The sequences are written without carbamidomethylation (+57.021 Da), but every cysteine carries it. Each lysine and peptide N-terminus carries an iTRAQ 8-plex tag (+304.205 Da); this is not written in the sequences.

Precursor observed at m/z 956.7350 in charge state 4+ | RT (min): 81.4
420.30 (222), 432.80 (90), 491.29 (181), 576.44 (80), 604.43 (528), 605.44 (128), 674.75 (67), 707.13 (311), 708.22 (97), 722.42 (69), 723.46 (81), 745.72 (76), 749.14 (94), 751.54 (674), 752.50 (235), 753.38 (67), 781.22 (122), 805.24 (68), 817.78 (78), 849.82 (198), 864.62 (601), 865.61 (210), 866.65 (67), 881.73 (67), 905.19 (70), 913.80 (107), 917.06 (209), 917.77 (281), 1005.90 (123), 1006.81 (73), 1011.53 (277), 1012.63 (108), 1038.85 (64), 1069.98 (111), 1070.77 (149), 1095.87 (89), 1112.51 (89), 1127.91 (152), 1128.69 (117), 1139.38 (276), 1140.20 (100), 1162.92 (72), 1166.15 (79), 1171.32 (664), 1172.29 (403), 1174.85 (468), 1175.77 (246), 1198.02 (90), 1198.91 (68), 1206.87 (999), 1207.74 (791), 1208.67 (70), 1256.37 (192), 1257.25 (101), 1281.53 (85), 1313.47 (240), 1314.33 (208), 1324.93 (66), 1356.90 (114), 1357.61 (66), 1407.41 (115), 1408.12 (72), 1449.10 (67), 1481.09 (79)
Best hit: DAIFIM[Oxidation]TSNVASDEIAQHALQLRQEALEM[Oxidation]SR
Match probability: 99%
Elemental formula: C155[13C]7H267N46[15N]O55S2 | Matched intensity: 61% | Cleavages seen: 19 of 30 | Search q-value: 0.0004 | Measured neutral mass: 3822.911 Da | Residues the ladder does not order: I15-A16, H18-A19, L20-E25, A26-E28, M29-R31
Ion assignments: 1206.87 is y21++ | 751.54 is b4 | 1171.32 is y20++ | 864.62 is b5 | 604.43 is b3 | 707.13 is b10++ | 1011.53 is b6 | 1139.38 is b28+++ | 1313.47 is y23++ | 752.50 is b4 isotope | 420.30 is b1 | 865.61 is b5 isotope | 849.82 is y14++ | 1256.37 is y22++ | 491.29 is b2 | 1127.91 is y19++ | 605.44 is b3 isotope | 1005.90 is y17++ | 781.22 is y13++ or y20+++ | 1407.41 is y25++ | 1356.90 is y24++ | 1069.98 is y18++ | 1012.63 is b6 isotope | 913.80 is y15++ | 1112.51 is b7 | 723.46 is a4 | 576.44 is a3 | 1481.09 is y26++ | 745.72 is y12++ | 722.42 is y6

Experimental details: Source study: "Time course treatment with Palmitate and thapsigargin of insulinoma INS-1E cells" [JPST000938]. The sample comes from Rattus rattus. Enzyme used for proteolysis: trypsin. Spectra were recorded on LTQ Orbitrap Velos using CID fragmentation. Low-resolution MS/MS; allow 0.5 m/z on fragment masses.